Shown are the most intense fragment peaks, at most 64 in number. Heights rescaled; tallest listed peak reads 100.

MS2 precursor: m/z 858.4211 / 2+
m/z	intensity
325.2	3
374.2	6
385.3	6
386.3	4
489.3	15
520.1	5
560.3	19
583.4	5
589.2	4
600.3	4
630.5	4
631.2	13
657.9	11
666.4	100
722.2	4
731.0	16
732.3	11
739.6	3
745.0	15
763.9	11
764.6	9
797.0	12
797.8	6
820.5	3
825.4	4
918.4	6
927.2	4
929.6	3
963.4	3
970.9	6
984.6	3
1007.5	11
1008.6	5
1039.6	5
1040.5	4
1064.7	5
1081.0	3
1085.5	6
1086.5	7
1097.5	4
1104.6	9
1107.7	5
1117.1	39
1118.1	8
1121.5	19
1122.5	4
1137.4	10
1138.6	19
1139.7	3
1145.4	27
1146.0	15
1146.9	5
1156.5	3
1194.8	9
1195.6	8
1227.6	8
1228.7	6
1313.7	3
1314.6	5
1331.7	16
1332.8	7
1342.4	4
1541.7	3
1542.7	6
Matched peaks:
y(3): 374.2
b(4): 385.3
y(4): 489.3
y(5): 560.3
y(6): 631.2
y(12)^2: 666.4
y(13)^2: 731.0
y(7): 732.3
b(9): 984.6
y(9): 1007.5
y(9) 13C: 1008.6
b(10): 1085.5
y(10)-NH3: 1104.6
y(10): 1121.5
y(10) 13C: 1122.5
b(11)-H2O: 1138.6
b(11)-H2O 13C: 1139.7
b(11): 1156.5
b(12): 1227.6
b(12) 13C: 1228.7
y(12)-H2O: 1313.7
y(12): 1331.7
y(12) 13C: 1332.8
b(15): 1541.7
Plausible peptides:
* (+27.99)-GGLEPINFQTAADQAR: strong, 85%
Share of listed intensity explained: 52% | Backbone bonds with an ion: 10 of 15 | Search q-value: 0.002 | Order not fixed by the main ion series: G1-L3, P5-I6, F8-Q9, Q14-A15

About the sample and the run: The sample material stems from Homo sapiens. Sample conditions: material: blood plasma, immunodepleted of 14 abundant proteins. Protein cleavage by trypsin. Instrument used: LTQ Orbitrap Elite. Fragmentation used: CID. Fragment tolerance: 0.5 m/z.